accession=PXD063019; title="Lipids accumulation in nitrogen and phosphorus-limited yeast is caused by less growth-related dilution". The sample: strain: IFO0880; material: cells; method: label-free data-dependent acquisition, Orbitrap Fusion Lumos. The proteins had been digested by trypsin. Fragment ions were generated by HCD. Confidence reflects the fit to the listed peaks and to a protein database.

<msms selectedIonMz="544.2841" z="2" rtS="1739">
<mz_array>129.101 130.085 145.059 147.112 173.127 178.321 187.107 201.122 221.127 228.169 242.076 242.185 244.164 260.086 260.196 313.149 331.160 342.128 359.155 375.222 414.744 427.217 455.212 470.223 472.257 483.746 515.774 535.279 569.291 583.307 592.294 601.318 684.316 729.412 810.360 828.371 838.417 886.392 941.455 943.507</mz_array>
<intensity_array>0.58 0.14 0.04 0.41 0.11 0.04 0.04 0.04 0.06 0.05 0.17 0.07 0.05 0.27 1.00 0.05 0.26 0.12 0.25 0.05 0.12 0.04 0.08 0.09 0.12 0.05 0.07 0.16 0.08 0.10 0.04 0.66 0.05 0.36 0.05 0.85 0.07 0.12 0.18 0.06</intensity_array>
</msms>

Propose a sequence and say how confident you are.
#1 GSDVKPEDIK 0.99

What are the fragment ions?
129.10 → y1-H2O
130.09 → y1-NH3
145.06 → b2
147.11 → y1
228.17 → int(VK)
242.08 → b3-H2O
242.19 → y2-H2O
260.09 → b3
260.20 → y2
331.16 → a4
342.13 → int(PED)
359.16 → b4
375.22 → y3
414.74 → y7++
455.21 → int(PEDI)
470.22 → b5-NH3
472.26 → y8++
515.77 → y9++
535.28 → p-H2O++
583.31 → y5-H2O
601.32 → y5
729.41 → y6
810.36 → b8-H2O
828.37 → b8
941.46 → b9
943.51 → y8

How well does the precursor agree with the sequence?
From the calculated m/z, 544.2851, an error of -1.9 ppm follows.

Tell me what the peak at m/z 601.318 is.
That peak, m/z 601.318, is y5: the last 5 residues (PEDIK), charge 1+.

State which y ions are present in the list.
y1, y2, y3, y5, y6, y7, y8 and y9.